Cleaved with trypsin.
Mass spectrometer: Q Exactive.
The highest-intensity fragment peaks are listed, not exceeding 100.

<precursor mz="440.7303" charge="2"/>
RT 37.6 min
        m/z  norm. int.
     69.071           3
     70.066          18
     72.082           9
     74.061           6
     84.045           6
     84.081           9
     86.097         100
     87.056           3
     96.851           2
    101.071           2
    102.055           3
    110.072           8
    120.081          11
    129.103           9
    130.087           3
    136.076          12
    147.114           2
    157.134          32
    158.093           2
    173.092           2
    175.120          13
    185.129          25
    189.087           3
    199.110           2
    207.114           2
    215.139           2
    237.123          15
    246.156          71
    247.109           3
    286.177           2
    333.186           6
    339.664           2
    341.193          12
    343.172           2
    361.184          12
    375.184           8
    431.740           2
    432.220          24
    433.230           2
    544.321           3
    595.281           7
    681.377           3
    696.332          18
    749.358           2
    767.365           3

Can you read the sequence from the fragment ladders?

With a charge of 2+, the precursor at m/z 440.7303 amounts to 879.446 Da as a neutral molecule.

y ions, from the C-terminus, starting at water plus a proton (19.018):
y1 175.120: +156.102 = R
y2 246.156: +71.036 = A
y3 361.184: +115.028 = a gap consistent with D
y4 432.220: +71.036 = A
y5 595.281: +163.061 = Y
y6 696.332: +101.051 = T
y7 767.365: +71.033 = A
Remaining mass between the last y ion and MH+: 113.09 = L/I

b ladder from the N-terminus, baseline proton = 1.007:
b2 185.129: +184.122 = possibly A + L/I
b3 286.177: +101.048 = T

Result: LATYA[gap 115.028]AR, incomplete where a mass is shown. Any L could be I.

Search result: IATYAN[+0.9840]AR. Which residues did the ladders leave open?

- N[+0.9840]: calculated 115.027, observed 115.028
Calculated mass 879.445 Da; observed 879.446 Da.

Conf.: near certain
Fragment annotation: [(175.120, "y1+"), (246.156, "y2+"), (361.184, "y3+"), (432.220, "y4+"), (595.281, "y5+"), (696.332, "y6+"), (767.365, "y7+"), (185.129, "b2+"), (286.177, "b3+"), (158.093, "y1-NH3+"), (343.172, "y3-H2O+"), (339.664, "y6-H2O++"), (749.358, "y7-H2O+"), (375.184, "y7-H2O++"), (157.134, "a2+"), (173.092, "int. AT"), (74.061, "imm. T"), (86.097, "imm. L/I"), (136.076, "imm. Y")]